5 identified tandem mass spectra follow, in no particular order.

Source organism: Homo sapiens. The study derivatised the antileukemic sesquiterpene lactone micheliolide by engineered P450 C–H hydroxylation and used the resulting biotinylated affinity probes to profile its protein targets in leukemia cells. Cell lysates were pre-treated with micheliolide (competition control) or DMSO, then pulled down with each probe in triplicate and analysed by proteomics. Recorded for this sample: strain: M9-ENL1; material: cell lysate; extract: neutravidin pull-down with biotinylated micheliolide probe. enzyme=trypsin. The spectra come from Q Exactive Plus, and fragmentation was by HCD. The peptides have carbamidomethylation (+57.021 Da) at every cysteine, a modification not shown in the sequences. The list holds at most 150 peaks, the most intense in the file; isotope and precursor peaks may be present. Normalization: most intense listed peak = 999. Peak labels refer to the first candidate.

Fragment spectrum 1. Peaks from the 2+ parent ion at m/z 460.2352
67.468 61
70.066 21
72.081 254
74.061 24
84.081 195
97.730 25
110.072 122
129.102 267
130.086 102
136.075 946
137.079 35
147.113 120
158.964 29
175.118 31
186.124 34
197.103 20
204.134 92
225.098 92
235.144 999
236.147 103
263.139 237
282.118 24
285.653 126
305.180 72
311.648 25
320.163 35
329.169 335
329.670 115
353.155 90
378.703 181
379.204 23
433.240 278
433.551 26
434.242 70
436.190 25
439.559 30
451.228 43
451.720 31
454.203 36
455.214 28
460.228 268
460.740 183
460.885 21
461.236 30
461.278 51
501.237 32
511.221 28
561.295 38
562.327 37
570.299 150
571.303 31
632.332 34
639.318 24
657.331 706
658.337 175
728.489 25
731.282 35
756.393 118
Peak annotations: 235.144 is a2, 136.075 is imm. Y, 657.331 is y7, 329.169 is y7++, 433.240 is y5, 129.102 is y1-H2O, 72.081 is imm. V, 263.139 is b2, 84.081 is imm. K-NH3, 378.703 is y8++, 658.337 is y7 13C, 570.299 is y6, 285.653 is y6++, 110.072 is imm. H, 147.113 is y1, 756.393 is y8, 329.670 is y7++ 13C, 236.147 is a2 13C, 130.086 is y1-NH3, 225.098 is internal-SH, 204.134 is y2, 353.155 is internal-SHGA, 305.180 is y3, 434.242 is y5 13C, 451.228 is parent-H2O++, 137.079 is imm. Y 13C, 320.163 is y7-H2O++, 186.124 is y2-H2O, 571.303 is y6 13C, 451.720 is parent-NH3++, 74.061 is imm. T, 639.318 is y7-H2O, 282.118 is internal-SHG, 379.204 is y8++ 13C, 197.103 is internal-SH-CO
Call: YVSHGATGK
Match probability: 99%
Other candidates: -

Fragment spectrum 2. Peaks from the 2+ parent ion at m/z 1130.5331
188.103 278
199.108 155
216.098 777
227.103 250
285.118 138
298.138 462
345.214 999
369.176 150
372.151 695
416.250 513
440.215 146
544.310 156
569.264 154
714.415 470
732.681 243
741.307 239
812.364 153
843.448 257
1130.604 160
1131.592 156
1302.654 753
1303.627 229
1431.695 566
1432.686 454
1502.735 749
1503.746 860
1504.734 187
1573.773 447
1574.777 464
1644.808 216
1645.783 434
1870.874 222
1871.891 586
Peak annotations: 345.214 is y3, 1503.746 is y15 13C, 216.098 is b2, 1302.654 is y13, 1502.735 is y15, 372.151 is b4-H2O, 1431.695 is y14, 416.250 is y4, 714.415 is y7, 1574.777 is y16 13C, 298.138 is internal-PEA, 1432.686 is y14 13C, 1573.773 is y16, 188.103 is a2, 227.103 is internal-PE, 741.307 is b8-NH3, 1644.808 is y17, 544.310 is y5, 199.108 is internal-PT, 369.176 is internal-PEAA, 440.215 is internal-PEAAA, 285.118 is b3-H2O
Call: NTSSPEAAAEGDSTVEGLQAPTK
Match probability: 99%
Other candidates: -

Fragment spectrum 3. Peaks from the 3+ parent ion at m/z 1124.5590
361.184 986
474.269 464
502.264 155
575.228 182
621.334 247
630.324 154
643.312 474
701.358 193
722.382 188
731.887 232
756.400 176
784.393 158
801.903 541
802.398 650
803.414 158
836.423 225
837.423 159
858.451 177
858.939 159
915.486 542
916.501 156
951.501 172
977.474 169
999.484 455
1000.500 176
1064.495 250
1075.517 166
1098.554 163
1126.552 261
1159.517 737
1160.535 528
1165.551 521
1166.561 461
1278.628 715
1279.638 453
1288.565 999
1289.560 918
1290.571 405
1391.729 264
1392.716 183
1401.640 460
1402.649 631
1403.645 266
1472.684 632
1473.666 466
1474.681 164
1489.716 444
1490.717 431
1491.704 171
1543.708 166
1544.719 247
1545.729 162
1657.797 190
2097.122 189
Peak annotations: 1288.565 is y10, 361.184 is y3, 1289.560 is y10 13C, 1159.517 is y9, 802.398 is b8, 1472.684 is y12, 1402.649 is y11 13C, 915.486 is b9, 474.269 is y4, 1401.640 is y11, 999.484 is y8, 1489.716 is b13, 1490.717 is b13 13C, 1290.571 is y10 13C2, 1403.645 is y11 13C2, 1544.719 is y13 13C, 621.334 is y5, 836.423 is y7, 701.358 is b7, 1657.797 is y28++, 722.382 is y6, 575.228 is internal-CWLD, 1075.517 is b10, 1543.708 is y13, 1545.729 is y13 13C2, 837.423 is y7 13C, 784.393 is b8-H2O, 502.264 is b5, 630.324 is b6
Call: GPFSLQATLCWLDLLLAALECYNTFIGER
Match probability: 90%
Other candidates: -

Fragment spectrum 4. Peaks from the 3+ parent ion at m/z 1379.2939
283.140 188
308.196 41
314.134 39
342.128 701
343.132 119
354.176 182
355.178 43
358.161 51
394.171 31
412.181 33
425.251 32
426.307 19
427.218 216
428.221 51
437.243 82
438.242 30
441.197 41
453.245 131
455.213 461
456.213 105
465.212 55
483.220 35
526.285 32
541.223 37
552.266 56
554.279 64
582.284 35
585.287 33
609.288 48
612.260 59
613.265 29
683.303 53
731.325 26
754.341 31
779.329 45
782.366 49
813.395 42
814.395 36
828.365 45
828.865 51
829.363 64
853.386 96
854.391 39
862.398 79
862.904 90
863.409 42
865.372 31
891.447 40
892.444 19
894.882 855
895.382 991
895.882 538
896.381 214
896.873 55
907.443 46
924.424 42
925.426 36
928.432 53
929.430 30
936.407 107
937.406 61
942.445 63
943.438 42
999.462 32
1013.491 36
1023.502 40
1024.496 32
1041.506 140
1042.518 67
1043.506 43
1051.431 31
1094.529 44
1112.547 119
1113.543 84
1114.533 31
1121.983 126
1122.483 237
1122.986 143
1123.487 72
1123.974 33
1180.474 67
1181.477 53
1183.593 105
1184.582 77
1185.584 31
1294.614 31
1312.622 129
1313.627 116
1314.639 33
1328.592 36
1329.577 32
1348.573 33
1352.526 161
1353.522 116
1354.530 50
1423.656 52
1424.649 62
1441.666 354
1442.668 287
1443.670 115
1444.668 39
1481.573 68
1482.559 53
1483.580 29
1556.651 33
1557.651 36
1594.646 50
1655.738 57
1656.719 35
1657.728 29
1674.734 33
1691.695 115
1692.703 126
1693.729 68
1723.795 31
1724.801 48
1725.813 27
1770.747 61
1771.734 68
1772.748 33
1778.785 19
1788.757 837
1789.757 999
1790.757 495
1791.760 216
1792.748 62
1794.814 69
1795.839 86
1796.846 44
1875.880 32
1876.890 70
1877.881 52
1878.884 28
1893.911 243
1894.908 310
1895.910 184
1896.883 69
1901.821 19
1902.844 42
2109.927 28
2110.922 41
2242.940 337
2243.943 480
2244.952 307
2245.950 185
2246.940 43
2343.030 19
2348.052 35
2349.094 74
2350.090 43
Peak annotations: 1789.757 is y16 13C, 895.382 is y16++ 13C, 894.882 is y16++, 1788.757 is y16, 342.128 is internal-PDE, 895.882 is y16++ 13C2, 1790.757 is y16 13C2, 2243.943 is y20 13C, 455.213 is internal-PDEI, 1441.666 is b14, 2242.940 is y20, 1894.908 is b19 13C, 2244.952 is y20 13C2, 1442.668 is b14 13C, 1893.911 is b19, 1122.483 is y20++ 13C, 1791.760 is y16 13C3, 896.381 is y16++ 13C3, 283.140 is internal-PNA, 2245.950 is y20 13C3, 1895.910 is b19 13C2, 354.176 is internal-PNAA, 1352.526 is y12, 1122.986 is y20++ 13C2, 1041.506 is b10, 453.245 is internal-PNAAV, 1312.622 is b13, 1121.983 is y20++, 1692.703 is y15 13C, 343.132 is internal-PDE 13C, 1112.547 is b11, 1313.627 is b13 13C, 1353.522 is y12 13C, 1443.670 is b14 13C2, 1691.695 is y15, 936.407 is y8, 1183.593 is b12, 456.213 is internal-PDEI 13C, 1113.543 is b11 13C, 1123.487 is y20++ 13C3, 1876.890 is b19-NH3, 1794.814 is b18, 1481.573 is y13, 1180.474 is y10, 1042.518 is b10 13C, 942.445 is b9, 1424.649 is b14-H2O 13C, 937.406 is y8 13C, 1770.747 is y16-H2O, 552.266 is internal-PDEIP, 1181.477 is y10 13C, 1877.881 is b19-NH3 13C, 1423.656 is b14-H2O, 358.161 is internal-IDE, 1594.646 is y14, 1354.530 is y12 13C2, 609.288 is internal-PPLEGD, 1724.801 is b17 13C, 1094.529 is b11-H2O, 355.178 is internal-PNAA 13C, 813.395 is b8, 924.424 is b9-H2O, 441.197 is internal-VPDE, 308.196 is internal-IPP, 1023.502 is b10-H2O, 1444.668 is b14 13C3, 925.426 is b9-H2O 13C, 814.395 is b8 13C, 1314.639 is b13 13C2, 412.181 is internal-EPNA, 1875.880 is b19-H2O, 1024.496 is b10-H2O 13C, 1051.431 is y9, 865.372 is y7, 1294.614 is b13-H2O, 1723.795 is b17, 1878.884 is b19-NH3 13C2, 1725.813 is b17 13C2, 1901.821 is y17
Call: LGLGIDEDEVAAEEPNAAVPDEIPPLEGDEDASRMEEVD
Match probability: 99%
Other candidates: -

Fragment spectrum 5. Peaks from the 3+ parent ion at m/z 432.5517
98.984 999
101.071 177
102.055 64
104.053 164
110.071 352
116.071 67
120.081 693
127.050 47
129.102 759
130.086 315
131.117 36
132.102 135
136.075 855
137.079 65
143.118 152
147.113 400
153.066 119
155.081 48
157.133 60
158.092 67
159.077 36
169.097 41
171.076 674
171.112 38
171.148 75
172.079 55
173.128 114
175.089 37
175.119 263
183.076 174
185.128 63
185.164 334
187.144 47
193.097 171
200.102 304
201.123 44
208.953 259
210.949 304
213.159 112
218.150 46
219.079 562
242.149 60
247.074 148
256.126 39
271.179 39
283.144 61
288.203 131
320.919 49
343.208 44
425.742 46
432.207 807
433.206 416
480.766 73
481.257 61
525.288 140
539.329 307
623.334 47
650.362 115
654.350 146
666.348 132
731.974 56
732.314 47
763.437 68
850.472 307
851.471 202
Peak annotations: 136.075 is imm. Y, 129.102 is y1-H2O, 219.079 is a2, 147.113 is y1, 130.086 is y1-NH3, 850.472 is y7, 851.471 is y7 13C, 101.071 is imm. Q, 104.053 is imm. M, 247.074 is b2, 525.288 is y9++, 650.362 is y5, 480.766 is y8-H2O++, 763.437 is y6, 137.079 is imm. Y 13C, 481.257 is y8-NH3++, 425.742 is y7++
Call: DMAQSIYRPSK
Match probability: 99%
Other candidates: -